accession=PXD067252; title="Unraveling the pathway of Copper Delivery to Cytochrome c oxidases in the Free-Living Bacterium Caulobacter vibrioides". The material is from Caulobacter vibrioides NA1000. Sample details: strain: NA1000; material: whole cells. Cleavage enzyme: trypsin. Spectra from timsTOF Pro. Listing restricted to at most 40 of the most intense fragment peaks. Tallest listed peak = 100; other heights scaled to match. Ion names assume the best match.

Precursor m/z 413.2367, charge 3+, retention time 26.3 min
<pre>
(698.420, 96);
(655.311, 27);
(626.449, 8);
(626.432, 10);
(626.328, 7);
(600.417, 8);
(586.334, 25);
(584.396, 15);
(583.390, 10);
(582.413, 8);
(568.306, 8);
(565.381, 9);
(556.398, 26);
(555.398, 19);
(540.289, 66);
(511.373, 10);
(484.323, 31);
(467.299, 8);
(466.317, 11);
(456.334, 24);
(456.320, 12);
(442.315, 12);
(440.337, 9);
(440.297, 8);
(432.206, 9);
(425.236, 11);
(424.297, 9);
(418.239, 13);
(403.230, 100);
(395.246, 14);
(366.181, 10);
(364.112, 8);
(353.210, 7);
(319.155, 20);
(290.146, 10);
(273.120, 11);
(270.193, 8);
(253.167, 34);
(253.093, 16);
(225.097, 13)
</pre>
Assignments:
225.097	internal DH-CO
253.093	internal DH
253.167	b2-NH3
270.193	b2
273.120	y2-NH3
290.146	y2
319.155	y5-H2O²⁺
403.230	y3
418.239	b7²⁺
466.317	b4-H2O
467.299	b4-NH3
484.323	b4
540.289	y4
555.398	a5
565.381	b5-H2O
583.390	b5
655.311	y5
698.420	b6
Rank 1: IRLTVDHLDR
P(correct): 0.99
Lower-ranked matches: none
PTMs: none | Calculated monoisotopic mass: 1236.6939 Da | Mass error: -4.5 ppm | Matched intensity: 66% | Bonds covered: 6 of 9 | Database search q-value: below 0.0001 | Source protein: TonB-dependent outer membrane channel HutA (hutA, A0A0H3CA06) | Measured neutral mass: 1236.688 Da | Stretches of unproven order: I1-R2, L3-T4, D9-R10